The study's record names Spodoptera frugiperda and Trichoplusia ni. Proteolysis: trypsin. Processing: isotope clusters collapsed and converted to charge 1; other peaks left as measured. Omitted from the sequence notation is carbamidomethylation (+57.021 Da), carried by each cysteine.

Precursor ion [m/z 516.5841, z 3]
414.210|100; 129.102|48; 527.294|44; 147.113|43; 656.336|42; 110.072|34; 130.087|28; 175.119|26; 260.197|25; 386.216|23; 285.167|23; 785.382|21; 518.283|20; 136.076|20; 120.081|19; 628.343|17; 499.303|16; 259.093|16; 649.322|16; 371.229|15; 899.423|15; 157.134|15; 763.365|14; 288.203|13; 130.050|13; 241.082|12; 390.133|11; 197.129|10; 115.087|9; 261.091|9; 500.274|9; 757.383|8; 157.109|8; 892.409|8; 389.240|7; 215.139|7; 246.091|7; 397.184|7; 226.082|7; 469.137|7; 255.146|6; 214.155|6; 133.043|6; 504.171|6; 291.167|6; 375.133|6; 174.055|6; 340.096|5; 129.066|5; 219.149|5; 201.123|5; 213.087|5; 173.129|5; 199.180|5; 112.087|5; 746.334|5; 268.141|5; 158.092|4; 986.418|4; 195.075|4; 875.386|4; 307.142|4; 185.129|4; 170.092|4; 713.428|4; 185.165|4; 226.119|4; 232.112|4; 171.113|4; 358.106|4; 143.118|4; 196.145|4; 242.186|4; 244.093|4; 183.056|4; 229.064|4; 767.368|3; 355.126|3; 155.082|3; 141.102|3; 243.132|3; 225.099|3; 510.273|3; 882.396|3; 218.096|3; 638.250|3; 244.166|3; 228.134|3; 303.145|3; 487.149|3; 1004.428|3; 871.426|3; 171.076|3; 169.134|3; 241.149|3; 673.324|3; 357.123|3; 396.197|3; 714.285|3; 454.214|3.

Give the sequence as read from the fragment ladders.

The precursor, m/z 516.5841 with charge state 3+, has neutral mass 1546.730 Da.

y series, read from the C-terminus, starting from water plus a proton (19.018):
y1 147.113: +128.095 = K
y2 260.197: +113.084 = L/I
y3 389.240: +129.043 = E
y4 518.283: +129.043 = E
y5 649.322: +131.039 = M
y6 763.365: +114.043 = N
y7 892.409: +129.044 = E
Delta mass, final y ion to intact peptide (MH+): 655.33 = an open gap

b ladder, read from the N-terminal end, beginning with a proton (1.007):
b2 285.167: +284.160 = tentatively Q + R, order unknown
b3 414.210: +129.043 = E
b4 527.294: +113.084 = L/I
b5 656.336: +129.042 = E
b6 785.382: +129.046 = E
b7 899.423: +114.041 = N

Together the steps give [gap 284.160]ELEENMEELK, with each open stretch written as its mass. Leu and Ile weigh the same, so both are written L.

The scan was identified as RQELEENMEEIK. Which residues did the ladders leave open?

RQ accounts for the 284.160 gap (calc. 284.160).
Whole peptide: calculated 1546.730 Da, measured 1546.730.

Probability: 99%
Assigned peaks: 147.113 = y1+; 260.197 = y2+; 389.240 = y3+; 518.283 = y4+; 649.322 = y5+; 763.365 = y6+; 892.409 = y7+; 285.167 = b2+; 414.210 = b3+; 527.294 = b4+; 656.336 = b5+; 785.382 = b6+; 899.423 = b7+; 129.102 = y1-H2O+; 130.087 = y1-NH3+; 242.186 = y2-H2O+; 371.229 = y3-H2O+; 500.274 = y4-H2O+; 746.334 = y6-NH3+; 875.386 = y7-NH3+; 1004.428 = y8-NH3+; 268.141 = b2-NH3+; 396.197 = b3-H2O+; 397.184 = b3-NH3+; 510.273 = b4-NH3+; 255.146 = b4-H2O++; 767.368 = b6-H2O+; 882.396 = b7-NH3+; 386.216 = a3+; 628.343 = a5+; 757.383 = a6+; 871.426 = a7+; 218.096 = int NM-CO; 226.082 = int EN-H2O; 241.082 = int EE-H2O; 244.093 = int EN; 246.091 = int NM; 259.093 = int EE; 261.091 = int ME; 357.123 = int ENM-H2O; 375.133 = int ENM; 390.133 = int MEE; 112.087 = Imm-R-NH3